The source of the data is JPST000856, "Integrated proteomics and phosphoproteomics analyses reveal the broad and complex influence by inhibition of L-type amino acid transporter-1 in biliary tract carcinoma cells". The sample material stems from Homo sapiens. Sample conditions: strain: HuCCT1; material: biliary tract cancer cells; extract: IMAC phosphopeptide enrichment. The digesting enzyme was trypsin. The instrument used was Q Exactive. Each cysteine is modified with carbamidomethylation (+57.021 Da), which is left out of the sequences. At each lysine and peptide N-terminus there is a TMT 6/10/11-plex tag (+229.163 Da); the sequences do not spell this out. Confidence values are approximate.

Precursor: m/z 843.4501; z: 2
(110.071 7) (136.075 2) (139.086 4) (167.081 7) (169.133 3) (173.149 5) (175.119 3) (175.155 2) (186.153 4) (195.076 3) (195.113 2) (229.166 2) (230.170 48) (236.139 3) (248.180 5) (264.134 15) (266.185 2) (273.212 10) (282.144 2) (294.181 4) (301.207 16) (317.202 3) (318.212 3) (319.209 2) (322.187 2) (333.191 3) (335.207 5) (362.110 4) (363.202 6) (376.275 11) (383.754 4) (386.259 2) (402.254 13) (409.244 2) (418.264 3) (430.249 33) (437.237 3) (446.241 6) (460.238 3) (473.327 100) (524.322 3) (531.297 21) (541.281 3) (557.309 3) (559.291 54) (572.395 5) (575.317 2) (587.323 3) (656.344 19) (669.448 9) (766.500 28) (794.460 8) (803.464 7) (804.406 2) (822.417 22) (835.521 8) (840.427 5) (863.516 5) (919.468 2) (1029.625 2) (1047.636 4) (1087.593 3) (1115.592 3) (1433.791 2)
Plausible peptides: {"AEEPPS[Phospho]PPVPK": "99%"}
Chemical formula: C68[13C]8H123N14[15N]2O24P
Precursor mass error: +0.8 ppm
Bond coverage: 9 of 10
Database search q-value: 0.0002
Taxon: Homo sapiens
Precursor neutral mass: 1684.886 Da
Peak labels: 195.113 -> int(PP), 230.170 -> whole tag, 273.212 -> a1, 294.181 -> int(PPV), 301.207 -> b1, 362.110 -> int(PPS[Phospho]), 376.275 -> y1, 383.754 -> y5^2+, 402.254 -> a2, 418.264 -> y6-H3PO4^2+, 430.249 -> b2, 473.327 -> y2, 531.297 -> a3, 541.281 -> b3-H2O, 559.291 -> b3, 572.395 -> y3, 656.344 -> b4, 669.448 -> y4, 766.500 -> y5, 794.460 -> parent-H3PO4^2+, 822.417 -> b6-H3PO4, 835.521 -> y6-H3PO4, 919.468 -> b7-H3PO4, 1029.625 -> y8-H3PO4, 1115.592 -> b9-H3PO4